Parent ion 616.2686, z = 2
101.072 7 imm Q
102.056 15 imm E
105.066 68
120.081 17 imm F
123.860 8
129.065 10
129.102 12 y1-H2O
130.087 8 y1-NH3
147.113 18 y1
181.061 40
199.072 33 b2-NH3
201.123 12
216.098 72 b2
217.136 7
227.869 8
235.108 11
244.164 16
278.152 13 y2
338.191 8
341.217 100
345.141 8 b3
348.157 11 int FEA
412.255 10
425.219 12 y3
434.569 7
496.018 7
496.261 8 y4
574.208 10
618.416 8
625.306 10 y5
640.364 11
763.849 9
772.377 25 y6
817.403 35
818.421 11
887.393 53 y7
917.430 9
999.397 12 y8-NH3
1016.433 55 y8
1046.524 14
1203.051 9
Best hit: SQEN[+0.9840]FEAFMK
Probability: 99%
Error: -0.0 ppm | Source protein: Fatty acid-binding protein, liver (FABP1, P07148) | Residues: 11-20 | Species: Homo sapiens | Precursor neutral mass: 1230.523 Da | Stretches of unproven order: S1-Q2

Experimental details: Sample origin: Homo sapiens. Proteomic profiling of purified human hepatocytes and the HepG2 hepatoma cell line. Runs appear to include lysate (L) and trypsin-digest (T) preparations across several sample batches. Conditions of this sample: method: Q Exactive, LC-MS/MS. MS/MS fragmentation: HCD.